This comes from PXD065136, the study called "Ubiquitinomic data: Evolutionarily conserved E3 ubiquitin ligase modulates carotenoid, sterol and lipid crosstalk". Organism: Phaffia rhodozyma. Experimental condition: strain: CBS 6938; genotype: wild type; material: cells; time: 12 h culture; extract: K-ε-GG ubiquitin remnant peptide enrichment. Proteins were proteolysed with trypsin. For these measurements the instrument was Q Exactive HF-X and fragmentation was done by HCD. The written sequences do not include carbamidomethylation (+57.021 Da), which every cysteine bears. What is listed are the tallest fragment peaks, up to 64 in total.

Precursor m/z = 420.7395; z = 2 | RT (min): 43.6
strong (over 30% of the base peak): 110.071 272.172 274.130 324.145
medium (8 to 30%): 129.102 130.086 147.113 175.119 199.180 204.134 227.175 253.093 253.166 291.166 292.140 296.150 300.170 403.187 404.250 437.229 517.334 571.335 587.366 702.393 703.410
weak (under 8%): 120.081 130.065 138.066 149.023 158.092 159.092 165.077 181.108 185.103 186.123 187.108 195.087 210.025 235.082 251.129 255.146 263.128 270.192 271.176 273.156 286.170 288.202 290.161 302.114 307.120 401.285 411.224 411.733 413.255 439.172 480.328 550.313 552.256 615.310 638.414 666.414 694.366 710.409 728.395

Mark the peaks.
ion	m/z
y1 +K	147.113
y2 +G	204.134
y3 +S	291.166
y4 +L	404.250
y5 +L	517.334
y6 +W	703.410
b2 +HW	324.145
b3 +L	437.229
b4 +L	550.313
b6 +SG	694.366
y1-H2O	129.102
y1-NH3	130.086
y2-H2O	186.123
y2-NH3	187.108
y3-H2O	273.156
a2	296.150
prec-H2O++	411.733
int LL-CO	199.180
int LL	227.175
int WL	300.170
int WLL	413.255
imm. H	110.071
imm. W	159.092

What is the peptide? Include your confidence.
HWLLSGK
Conf.: 0.99

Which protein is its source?
Glycylpeptide N-tetradecanoyltransferase (A0A0F7SRB5), residues 386 to 392.